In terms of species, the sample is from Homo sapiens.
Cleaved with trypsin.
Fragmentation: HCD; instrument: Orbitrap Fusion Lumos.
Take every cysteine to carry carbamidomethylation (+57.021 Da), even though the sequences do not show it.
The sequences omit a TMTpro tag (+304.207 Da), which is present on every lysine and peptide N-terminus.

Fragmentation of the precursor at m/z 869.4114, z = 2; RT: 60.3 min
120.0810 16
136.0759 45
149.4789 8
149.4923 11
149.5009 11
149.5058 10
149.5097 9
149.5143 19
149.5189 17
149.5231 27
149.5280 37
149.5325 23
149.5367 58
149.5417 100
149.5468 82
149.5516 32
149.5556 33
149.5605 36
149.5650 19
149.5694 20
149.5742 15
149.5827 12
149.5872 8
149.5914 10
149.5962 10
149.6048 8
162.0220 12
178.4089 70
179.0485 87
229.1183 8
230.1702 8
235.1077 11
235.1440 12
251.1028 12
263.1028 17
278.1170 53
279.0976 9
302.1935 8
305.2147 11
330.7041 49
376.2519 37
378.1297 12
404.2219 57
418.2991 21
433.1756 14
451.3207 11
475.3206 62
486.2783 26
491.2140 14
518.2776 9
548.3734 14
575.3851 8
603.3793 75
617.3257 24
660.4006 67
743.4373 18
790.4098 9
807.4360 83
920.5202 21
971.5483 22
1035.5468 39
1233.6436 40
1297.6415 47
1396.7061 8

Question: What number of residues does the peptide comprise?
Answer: 12 residues.

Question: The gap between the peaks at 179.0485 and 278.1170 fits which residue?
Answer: The distance between the peaks is 99.0685, which fits the residue mass of valine (V), 99.0684.

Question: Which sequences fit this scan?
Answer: {"AVQGM[Oxidation]LDFDYVC": "99%"}

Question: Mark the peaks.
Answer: {"immonium F": 120.08, "immonium Y": 136.08, "y1": 179.05, "y2": 278.12, "intact tag": 305.21, "b1": 376.25, "int. DFD": 378.13, "int. GM[Oxidation]LD": 433.18, "b2": 475.32, "int. LDFD": 491.21, "a3": 575.39, "b3": 603.38, "b4": 660.40, "b5-CH4SO": 743.44, "b5-NH3": 790.41, "b5": 807.44, "b6": 920.52, "b7-CH4SO": 971.55, "b7": 1035.55, "b9-CH4SO": 1233.64, "b9": 1297.64, "b10-CH4SO": 1396.71}

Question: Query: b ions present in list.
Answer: b1, b2, b3, b4, b5, b6, b7 and b9.

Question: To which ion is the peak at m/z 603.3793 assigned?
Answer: The annotation at m/z 603.3793 is b3, which stands for the first 3 residues (AVQ), charge 1+.

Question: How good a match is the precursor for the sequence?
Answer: Theory gives m/z 869.4110; the error is then +0.5 ppm.

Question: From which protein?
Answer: ATP-citrate synthase (ACLY, P53396), residues 508 to 519.